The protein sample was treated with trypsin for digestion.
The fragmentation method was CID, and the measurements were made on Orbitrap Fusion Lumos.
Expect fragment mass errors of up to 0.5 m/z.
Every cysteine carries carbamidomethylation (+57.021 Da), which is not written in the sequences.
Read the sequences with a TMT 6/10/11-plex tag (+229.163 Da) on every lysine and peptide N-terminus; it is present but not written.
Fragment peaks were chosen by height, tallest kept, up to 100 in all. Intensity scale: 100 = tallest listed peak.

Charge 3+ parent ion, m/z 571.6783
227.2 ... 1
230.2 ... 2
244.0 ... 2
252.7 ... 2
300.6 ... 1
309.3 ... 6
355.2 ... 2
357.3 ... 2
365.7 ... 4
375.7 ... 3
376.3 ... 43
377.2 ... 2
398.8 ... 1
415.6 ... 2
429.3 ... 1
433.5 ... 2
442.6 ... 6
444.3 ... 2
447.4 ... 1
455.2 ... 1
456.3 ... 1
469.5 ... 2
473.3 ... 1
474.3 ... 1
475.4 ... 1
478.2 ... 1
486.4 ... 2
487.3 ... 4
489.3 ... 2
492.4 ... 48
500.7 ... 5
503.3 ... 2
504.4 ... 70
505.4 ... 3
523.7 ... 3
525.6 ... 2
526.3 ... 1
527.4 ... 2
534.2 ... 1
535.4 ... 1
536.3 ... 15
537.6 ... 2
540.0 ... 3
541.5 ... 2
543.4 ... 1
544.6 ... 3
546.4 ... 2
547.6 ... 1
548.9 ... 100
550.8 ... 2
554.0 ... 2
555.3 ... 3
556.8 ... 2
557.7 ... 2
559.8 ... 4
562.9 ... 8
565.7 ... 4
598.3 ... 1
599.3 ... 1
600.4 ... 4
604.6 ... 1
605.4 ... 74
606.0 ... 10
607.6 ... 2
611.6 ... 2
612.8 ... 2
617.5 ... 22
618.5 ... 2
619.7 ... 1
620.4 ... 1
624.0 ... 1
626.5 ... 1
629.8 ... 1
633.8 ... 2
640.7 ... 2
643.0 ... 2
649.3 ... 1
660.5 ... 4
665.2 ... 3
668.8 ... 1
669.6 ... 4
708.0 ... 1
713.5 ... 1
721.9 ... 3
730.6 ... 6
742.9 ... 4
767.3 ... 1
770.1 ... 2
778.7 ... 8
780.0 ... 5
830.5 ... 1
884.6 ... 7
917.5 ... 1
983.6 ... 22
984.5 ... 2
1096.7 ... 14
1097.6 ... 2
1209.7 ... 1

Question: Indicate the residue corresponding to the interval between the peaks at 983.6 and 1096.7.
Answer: The peaks are 113.1 apart, matching leucine or isoleucine (L/I) with residue mass 113.1.

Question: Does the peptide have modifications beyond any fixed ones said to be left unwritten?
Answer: Nope.

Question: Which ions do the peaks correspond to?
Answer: 376.3: y1 +K, 504.4: y2 +Q, 617.5: y3 +L, 309.3: y3++, 730.6: y4 +L, 884.6: b6, 983.6: b7 +V, 492.4: b7++, 1096.7: b8 +L, 548.9: b8++, 605.4: b9++ +L, 669.6: b10++ +Q, 486.4: y2-H2O, 487.3: y2-NH3, 600.4: y3-NH3, 540.0: b8-H2O++, 660.5: b10-H2O++, 377.2: y1 13C, 505.4: y2 13C, 618.5: y3 13C, 984.5: b7 13C, 1097.6: b8 13C

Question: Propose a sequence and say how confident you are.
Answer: LPAEDEVLLQK, 0.99

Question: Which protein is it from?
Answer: Serine/threonine-protein phosphatase 2A regulatory subunit B'' subunit gamma (PPP2R3C, Q969Q6), residues 63 to 73.